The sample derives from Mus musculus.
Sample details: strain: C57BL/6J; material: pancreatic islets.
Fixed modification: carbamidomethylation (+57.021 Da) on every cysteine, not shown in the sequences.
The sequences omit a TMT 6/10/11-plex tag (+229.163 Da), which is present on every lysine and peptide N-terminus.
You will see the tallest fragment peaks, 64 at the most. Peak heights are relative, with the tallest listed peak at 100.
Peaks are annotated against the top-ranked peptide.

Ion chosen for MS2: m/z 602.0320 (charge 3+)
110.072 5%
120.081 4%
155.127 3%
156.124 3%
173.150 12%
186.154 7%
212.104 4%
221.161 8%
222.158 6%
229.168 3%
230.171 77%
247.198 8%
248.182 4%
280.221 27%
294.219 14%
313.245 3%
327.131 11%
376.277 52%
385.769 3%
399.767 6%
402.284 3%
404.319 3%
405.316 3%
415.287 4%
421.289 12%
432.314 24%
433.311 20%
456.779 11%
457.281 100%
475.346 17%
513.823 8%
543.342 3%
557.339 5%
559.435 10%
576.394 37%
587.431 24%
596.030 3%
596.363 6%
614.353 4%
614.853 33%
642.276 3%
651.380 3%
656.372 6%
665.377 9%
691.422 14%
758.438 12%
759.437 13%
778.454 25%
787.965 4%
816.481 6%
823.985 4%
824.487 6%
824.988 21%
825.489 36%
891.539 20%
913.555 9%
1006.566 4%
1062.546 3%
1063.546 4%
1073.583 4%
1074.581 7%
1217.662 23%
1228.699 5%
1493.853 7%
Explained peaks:
* 212.104 = internal PN
* 230.171 = intact tag
* 294.219 = b1^2
* 327.131 = internal PNN[+0.9840]
* 376.277 = y1
* 399.767 = b3^2
* 457.281 = b4^2
* 475.346 = y2
* 513.823 = b5^2
* 557.339 = b6^2
* 559.435 = a1
* 576.394 = y3
* 587.431 = b1
* 596.030 = precursor-H2O^3
* 596.363 = precursor-NH3^3
* 614.853 = b7^2
* 642.276 = internal PNN[+0.9840]LSD
* 656.372 = b8-H2O^2
* 665.377 = b8^2
* 691.422 = y4
* 778.454 = y5
* 891.539 = y6
* 913.555 = b4
* 1006.566 = y7
* 1217.662 = y9
* 1228.699 = b7
Possible sequences:
  KPNN[+0.9840]LSDTVK: near certain
Modified residues: deamidation on N4 | Explained intensity: 62% | Cleavages seen: 8 of 9 | Measured neutral mass: 1803.074 Da